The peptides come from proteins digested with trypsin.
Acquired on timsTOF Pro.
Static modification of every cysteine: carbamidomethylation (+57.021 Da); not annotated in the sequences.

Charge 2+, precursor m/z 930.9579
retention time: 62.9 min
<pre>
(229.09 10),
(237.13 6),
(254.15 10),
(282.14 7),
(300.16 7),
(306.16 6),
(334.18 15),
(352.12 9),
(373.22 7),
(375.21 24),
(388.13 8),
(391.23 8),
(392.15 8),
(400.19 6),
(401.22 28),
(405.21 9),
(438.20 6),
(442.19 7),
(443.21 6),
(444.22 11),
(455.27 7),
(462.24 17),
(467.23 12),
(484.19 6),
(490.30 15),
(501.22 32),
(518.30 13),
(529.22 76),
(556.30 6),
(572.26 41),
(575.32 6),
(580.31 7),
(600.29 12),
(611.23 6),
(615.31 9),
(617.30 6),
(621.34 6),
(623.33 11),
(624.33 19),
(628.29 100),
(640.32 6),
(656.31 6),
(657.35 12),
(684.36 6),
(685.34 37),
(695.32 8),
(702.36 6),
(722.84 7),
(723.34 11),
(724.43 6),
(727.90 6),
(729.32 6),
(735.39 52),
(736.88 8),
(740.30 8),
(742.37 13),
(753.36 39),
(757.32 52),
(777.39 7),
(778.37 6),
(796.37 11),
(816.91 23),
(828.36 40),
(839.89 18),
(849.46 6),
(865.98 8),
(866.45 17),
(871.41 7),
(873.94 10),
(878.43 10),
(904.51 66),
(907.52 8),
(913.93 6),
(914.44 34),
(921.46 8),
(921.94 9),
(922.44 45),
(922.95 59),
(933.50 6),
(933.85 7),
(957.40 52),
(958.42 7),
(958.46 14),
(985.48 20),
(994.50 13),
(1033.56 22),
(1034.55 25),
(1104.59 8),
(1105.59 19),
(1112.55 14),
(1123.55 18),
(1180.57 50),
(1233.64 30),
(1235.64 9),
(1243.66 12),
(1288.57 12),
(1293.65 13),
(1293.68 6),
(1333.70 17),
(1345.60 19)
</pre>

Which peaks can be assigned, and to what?
- y2, 306.16
- y5, 623.33
- y8, 904.51
- y9, 1033.56
- y10, 1104.59
- y11, 1233.64
- y13^2, 735.39
- y14^2, 816.91
- y15^2, 873.94
- b2, 229.09
- b3, 392.15
- b4, 529.22
- b5, 628.29
- b6, 757.32
- b7, 828.36
- b8, 957.40
- b14^2, 778.37
- b6-NH3, 740.30
- a4, 501.22
- a5, 600.29
- precursor-H2O^2, 921.94
- precursor-NH3^2, 922.44
- internal-VEA-H2O, 282.14
- internal-VEA, 300.16
- precursor-NH3^2 iso1, 922.95

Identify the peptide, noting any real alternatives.
  NNYHVEAEPALAFVMR [99%]
Likely interfering peptide: AISFVGSDTAGNYIYER [z=2] - y3 467.23, b5 518.30, b6 575.32, y4 580.31, b9 878.43, y7 914.44, y8 985.48, y12 1345.60